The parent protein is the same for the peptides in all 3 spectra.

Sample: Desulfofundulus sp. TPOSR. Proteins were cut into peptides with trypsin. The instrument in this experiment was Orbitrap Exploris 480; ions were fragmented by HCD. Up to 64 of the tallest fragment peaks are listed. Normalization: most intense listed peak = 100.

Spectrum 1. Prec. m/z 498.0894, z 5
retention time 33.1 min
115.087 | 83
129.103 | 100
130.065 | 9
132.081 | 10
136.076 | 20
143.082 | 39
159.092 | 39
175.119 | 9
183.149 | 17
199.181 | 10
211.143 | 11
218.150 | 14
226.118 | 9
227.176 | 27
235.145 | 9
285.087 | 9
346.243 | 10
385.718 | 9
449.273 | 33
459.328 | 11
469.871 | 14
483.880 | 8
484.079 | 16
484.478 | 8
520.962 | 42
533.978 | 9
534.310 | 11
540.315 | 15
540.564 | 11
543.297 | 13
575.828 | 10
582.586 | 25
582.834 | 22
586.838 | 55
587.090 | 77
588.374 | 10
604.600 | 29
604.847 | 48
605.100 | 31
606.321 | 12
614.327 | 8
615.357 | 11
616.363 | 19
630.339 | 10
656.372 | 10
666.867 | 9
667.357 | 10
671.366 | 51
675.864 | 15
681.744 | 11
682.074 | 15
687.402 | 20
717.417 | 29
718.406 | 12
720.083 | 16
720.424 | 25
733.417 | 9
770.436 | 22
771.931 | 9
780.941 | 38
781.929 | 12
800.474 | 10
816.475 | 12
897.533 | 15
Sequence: AAWDKILKPIQDKYVEELKAK
Estimated confidence: 99%
Interpreted peaks: 115.09: a2+, 129.10: y1-H2O+, 136.08: imm. Y, 143.08: b2+, 159.09: imm. W, 218.15: y2+, 346.24: y3+, 459.33: y4+, 483.88: y20^5, 484.08: y20^5 13C, 520.96: y13+++, 588.37: y5+, 666.87: y11-H2O++, 667.36: b6-H2O+, 675.86: y11++, 681.74: y17+++, 682.07: y17+++ 13C, 717.42: y6+, 720.08: y18+++, 720.42: y18+++ 13C, 771.93: y13-H2O++, 780.94: y13++, 816.48: y7+

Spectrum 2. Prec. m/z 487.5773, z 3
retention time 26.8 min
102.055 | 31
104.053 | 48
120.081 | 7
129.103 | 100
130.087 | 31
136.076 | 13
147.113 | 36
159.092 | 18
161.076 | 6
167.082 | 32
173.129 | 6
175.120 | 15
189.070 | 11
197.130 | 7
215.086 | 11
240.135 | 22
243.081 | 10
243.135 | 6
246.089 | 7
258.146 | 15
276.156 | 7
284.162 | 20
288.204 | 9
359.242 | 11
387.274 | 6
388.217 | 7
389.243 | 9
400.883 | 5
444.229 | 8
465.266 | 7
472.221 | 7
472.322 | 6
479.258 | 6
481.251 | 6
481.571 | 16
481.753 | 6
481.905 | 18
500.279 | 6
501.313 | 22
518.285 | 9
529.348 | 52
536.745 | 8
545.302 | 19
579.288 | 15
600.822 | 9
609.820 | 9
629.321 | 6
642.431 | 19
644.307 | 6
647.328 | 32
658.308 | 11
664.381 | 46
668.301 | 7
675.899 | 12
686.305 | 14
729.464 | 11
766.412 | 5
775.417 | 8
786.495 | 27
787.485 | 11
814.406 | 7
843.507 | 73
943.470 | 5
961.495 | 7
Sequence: [-17.0265]-QMEKWKEELEK
Estimated confidence: 99%
Interpreted peaks: 102.06: imm. E, 104.05: imm. M, 129.10: y1-H2O+, 130.09: y1-NH3+, 147.11: y1+, 159.09: imm. W, 215.09: a2+, 243.08: b2+, 258.15: y2-H2O+, 276.16: y2+, 388.22: y6++, 389.24: y3+, 444.23: internal EKW, 472.22: b7++, 481.25: y7++, 481.57: prec-H2O+++, 481.75: y7++ 13C, 481.91: prec-NH3+++, 500.28: y4-H2O+, 518.29: y4+, 536.75: b8++, 545.30: y8++, 600.82: y9-H2O++, 609.82: y9++, 629.32: y5-H2O+, 647.33: y5+, 658.31: a5+, 686.31: b5+, 775.42: y6+, 814.41: b6+, 943.47: y7-H2O+, 961.50: y7+

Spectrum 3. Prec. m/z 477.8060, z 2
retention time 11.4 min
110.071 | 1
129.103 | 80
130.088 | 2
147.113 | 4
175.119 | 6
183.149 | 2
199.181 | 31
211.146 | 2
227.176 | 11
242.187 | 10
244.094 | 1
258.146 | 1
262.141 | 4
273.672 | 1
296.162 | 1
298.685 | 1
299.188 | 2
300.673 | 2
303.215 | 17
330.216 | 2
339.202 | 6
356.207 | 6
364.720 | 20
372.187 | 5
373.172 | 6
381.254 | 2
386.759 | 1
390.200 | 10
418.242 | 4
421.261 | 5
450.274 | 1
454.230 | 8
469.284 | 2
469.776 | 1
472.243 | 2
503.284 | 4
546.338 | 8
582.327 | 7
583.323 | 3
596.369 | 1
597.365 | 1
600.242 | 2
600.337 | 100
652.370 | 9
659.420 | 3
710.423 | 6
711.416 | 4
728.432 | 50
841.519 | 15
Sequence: ILKPIQDK
Estimated confidence: 99%
Interpreted peaks: 129.10: y1-H2O+, 130.09: y1-NH3+, 147.11: y1+, 183.15: internal PI-CO, 199.18: a2+, 211.15: internal PI, 227.18: b2+, 242.19: internal LK, 244.09: internal QD, 262.14: y2+, 300.67: y5++, 339.20: internal PIQ, 356.21: y6-NH3++, 364.72: y6++, 372.19: y3-H2O+, 373.17: y3-NH3+, 390.20: y3+, 421.26: y7++, 454.23: internal PIQD, 503.28: y4+, 582.33: y5-H2O+, 600.34: y5+, 710.42: y6-H2O+, 728.43: y6+, 841.52: y7+

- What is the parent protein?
  TRAP-type C4-dicarboxylate transport system, substrate-binding protein (SAMN02745219_00230, A0A1M6APT6, Desulfofundulus thermosubterraneus).

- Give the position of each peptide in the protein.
  QMEKWKEELEK (60-70), AAWDKILKPIQDKYVEELKAK (311-331), ILKPIQDK (316-323).

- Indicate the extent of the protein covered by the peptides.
  32 of 352 residues; coverage 9%.